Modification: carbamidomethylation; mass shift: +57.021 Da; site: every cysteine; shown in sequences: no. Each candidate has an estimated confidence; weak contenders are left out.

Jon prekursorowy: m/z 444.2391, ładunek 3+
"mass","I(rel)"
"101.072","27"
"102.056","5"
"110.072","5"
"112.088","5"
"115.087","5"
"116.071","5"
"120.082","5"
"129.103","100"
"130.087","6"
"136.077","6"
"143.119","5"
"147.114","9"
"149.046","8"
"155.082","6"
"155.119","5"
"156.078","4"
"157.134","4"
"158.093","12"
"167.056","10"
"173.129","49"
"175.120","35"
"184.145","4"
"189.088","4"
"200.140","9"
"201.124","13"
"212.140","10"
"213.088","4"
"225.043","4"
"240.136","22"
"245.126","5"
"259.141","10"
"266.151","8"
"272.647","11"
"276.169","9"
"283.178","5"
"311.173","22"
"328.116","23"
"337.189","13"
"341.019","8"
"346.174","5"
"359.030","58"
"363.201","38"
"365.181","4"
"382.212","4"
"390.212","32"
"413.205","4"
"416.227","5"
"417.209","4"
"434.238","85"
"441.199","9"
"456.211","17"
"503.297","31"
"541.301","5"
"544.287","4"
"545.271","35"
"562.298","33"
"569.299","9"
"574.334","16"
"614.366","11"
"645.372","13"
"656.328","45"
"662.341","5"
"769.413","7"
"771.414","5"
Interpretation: SLKPDDLQASTR (99%)
Modified residues: none | Formula: C55H95N17O21 | Precursor mass error: +5.0 ppm | Backbone bonds with an ion: 8 of 11 | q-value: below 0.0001 | Protein match: Elongation factor G, mitochondrial (MEF1, Q5AL45) | Position in protein: 56-67 | Protein's organism: Candida albicans | Observed mass: 1329.695 Da
Fragment matches: 175.12 = y1, 276.17 = y2, 363.20 = y3, 434.24 = y4, 562.30 = y5, 201.12 = b2, 541.30 = b5, 656.33 = b6, 769.41 = b7, 158.09 = y1-NH3, 259.14 = y2-NH3, 346.17 = y3-NH3, 416.23 = y4-H2O, 417.21 = y4-NH3, 544.29 = y5-H2O, 545.27 = y5-NH3, 272.65 = y5-H2O++, 173.13 = a2, 189.09 = int. ST, 213.09 = int. PD, 328.12 = int. PDD, 441.20 = int. PDDL, 456.21 = int. KPDD, 101.07 = Q immonium, 112.09 = R-NH3 immonium

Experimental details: The sample is from Candida albicans. Conditions of this sample: material: isolated mitochondria; extract: FASP trypsin digest. The protein sample was treated with trypsin for digestion. Which instrument and fragmentation? LTQ Orbitrap Elite and HCD.